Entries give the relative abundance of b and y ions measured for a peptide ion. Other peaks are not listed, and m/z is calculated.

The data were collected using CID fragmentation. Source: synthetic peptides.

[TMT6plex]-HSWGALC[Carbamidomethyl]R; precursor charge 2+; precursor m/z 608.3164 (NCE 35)
849.4036/100 y7
576.2922/63 y5
367.2291/37 b1
768.3990/37 b5
881.4831/37 b6
762.3716/32 y6
1041.5138/26 b7
384.7032/21 b5 2+
454.2611/16 b2
441.2452/11 b6 2+
697.3619/11 b4
175.1190/5 y1
349.1846/5 b4 2+
381.6894/5 y6 2+
519.2708/5 y4
521.2605/5 b7 2+
640.3405/5 b3

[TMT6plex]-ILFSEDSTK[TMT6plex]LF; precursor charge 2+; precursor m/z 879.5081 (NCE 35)
740.4266/100 b9 2+
796.9686/97 b10 2+
824.5079/62 y5
934.5083/58 b6
1415.7620/34 y10
1155.6095/33 y8
1302.6779/33 y9
456.3383/31 b2
343.2543/27 b1
603.4067/22 b3
939.5349/17 y6
819.4814/14 b5
690.4388/10 b4
636.4282/9 y3
737.4759/9 y4
1068.5775/9 y7
1021.5403/5 b7
1122.5880/5 b8

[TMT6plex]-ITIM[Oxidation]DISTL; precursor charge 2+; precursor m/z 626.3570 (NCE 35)
932.5324/100 b6
1019.5645/39 b7
320.1816/26 y3
233.1496/18 y2
548.2926/13 y5
819.4484/13 b5
343.2543/8 b1
704.4214/8 b4
909.4598/8 y8
433.2657/5 y4
557.3860/5 b3
695.3280/5 y6

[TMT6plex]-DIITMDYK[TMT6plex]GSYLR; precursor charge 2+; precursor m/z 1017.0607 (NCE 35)
844.9658/100 y12 2+
1115.6411/99 y7
918.4804/92 b6
558.3242/27 y7 2+
345.1971/22 b1
458.2812/22 b2
571.3653/21 b3
1462.7562/20 y10
1230.6680/13 y8
930.0049/11 b12 2+
1575.8402/11 y11
672.4130/10 b4
873.4628/10 b11 2+
1361.7085/9 y9
595.3198/7 y5
952.5778/7 y6
731.8817/6 y10 2+
788.4238/6 y11 2+
1688.9243/6 y12
1859.0024/6 b12
791.9312/5 b10 2+
803.4534/5 b5
1438.8016/4 b8
719.9044/3 b8 2+
1081.5437/3 b7
451.2664/2 y3
538.2984/2 y4
681.3579/2 y9 2+
1745.9185/2 b11
615.8376/1 y8 2+
748.4152/1 b9 2+
1495.8231/1 b9

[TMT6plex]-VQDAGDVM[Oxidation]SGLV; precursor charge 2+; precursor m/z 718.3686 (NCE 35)
700.3827/100 b5
914.4781/50 b7
643.3613/40 b4
1061.5134/30 b8
1205.5670/30 b10
522.2592/20 y5
815.4097/10 b6